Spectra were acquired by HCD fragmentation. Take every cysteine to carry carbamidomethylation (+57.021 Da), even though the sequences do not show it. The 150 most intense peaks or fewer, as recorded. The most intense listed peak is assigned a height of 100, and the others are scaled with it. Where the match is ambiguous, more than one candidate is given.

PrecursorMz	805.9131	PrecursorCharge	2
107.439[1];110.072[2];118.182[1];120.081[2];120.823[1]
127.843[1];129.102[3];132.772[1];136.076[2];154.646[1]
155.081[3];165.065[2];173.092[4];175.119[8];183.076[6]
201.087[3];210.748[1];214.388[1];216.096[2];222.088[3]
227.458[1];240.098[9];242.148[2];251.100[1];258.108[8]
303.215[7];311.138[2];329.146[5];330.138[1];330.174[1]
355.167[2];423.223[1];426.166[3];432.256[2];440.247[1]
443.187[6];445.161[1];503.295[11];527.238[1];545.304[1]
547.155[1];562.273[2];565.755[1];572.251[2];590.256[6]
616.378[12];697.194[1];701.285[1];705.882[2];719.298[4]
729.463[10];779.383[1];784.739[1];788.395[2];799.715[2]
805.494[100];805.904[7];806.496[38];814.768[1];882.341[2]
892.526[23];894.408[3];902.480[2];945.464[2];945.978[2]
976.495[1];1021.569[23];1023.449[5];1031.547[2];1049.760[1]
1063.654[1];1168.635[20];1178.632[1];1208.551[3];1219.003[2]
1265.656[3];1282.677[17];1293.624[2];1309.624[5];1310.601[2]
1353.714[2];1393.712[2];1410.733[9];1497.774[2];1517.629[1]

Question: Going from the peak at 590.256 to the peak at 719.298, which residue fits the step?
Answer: Gap of 129.042 observed, consistent with residue mass 129.043 for glutamate (E).

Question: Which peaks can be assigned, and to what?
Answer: 175.119 y1, 303.215 y2, 432.256 y3, 503.295 y4, 616.378 y5, 729.463 y6, 892.526 y7, 1021.569 y8, 1168.635 y9, 1282.677 y10, 1353.714 y11, 1410.733 y12, 705.882 y12++, 1497.774 y13, 201.087 b2, 258.108 b3, 329.146 b4, 443.187 b5, 590.256 b6, 719.298 b7, 1265.656 y10-NH3, 1393.712 y12-NH3, 183.076 b2-H2O, 240.098 b3-H2O, 311.138 b4-H2O, 426.166 b5-NH3, 572.251 b6-H2O, 701.285 b7-H2O, 173.092 a2, 330.138 internal SGAN, 120.081 imm F, 136.076 imm Y

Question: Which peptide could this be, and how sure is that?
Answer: {"(ac)-ASGANFEYIIAEKR": "very high"}

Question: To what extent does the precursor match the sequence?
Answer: The m/z calculates to 805.9123, so the error is +1.0 ppm.

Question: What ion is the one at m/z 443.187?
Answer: m/z 443.187 is due to b5, that is, the first 5 residues (ASGAN), charge 1+.

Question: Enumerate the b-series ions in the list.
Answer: b2, b3, b4, b5, b6 and b7.

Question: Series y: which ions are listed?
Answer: y1, y2, y3, y4, y5, y6, y7, y8, y9, y10, y11, y12 and y13.